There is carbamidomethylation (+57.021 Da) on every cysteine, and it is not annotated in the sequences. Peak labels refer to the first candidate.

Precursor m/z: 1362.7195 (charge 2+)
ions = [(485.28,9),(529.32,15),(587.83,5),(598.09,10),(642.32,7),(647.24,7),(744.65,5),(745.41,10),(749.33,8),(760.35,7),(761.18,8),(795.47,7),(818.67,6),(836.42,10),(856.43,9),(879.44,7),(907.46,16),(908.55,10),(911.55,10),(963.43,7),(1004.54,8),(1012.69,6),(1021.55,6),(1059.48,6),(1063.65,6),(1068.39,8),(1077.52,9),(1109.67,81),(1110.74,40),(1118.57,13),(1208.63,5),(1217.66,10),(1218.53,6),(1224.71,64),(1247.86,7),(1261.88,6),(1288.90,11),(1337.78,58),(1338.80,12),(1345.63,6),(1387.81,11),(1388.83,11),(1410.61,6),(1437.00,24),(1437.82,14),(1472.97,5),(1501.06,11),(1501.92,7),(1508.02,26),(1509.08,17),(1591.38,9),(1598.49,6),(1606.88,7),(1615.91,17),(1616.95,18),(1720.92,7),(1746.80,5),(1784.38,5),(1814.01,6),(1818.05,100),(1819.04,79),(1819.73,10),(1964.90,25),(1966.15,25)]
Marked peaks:
911.55	y8
1012.69	y9
1109.67	y10
1224.71	y11
1337.78	y12
1437.00	y13
1508.02	y14
1606.88	y15
1720.92	y16
1818.05	y17
647.24	b6
760.35	b7
907.46	b8
1004.54	b9
1118.57	b10
1217.66	b11
1387.81	b13
1615.91	b15
1814.01	b17
879.44	a8
908.55	b8 M+1
1110.74	y10 M+1
1218.53	b11 M+1
1338.80	y12 M+1
1388.83	b13 M+1
1437.82	y13 M+1
1509.08	y14 M+1
1616.95	b15 M+1
1819.04	y17 M+1
Match: ACLCAALFPNVAVLDPTPLLQQQGK [99%]
Modified residues: only the fixed ones | Molecular formula: C121H198N32O35S2 | Theoretical neutral mass: 2723.4139 Da | Share of listed intensity explained: 70% | Cleavages seen: 12 of 24 | Protein's organism: Trypanosoma brucei

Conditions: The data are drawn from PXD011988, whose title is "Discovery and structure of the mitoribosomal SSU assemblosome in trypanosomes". Origin (species): Trypanosoma brucei brucei TREU927. Recorded for this sample: strain: TREU927; material: affinity-purified mitoribosomal small subunit assembly intermediate. Enzyme used for proteolysis: trypsin. These spectra were measured on LTQ Orbitrap Elite. The fragment scans are low resolution (about ±0.5 m/z).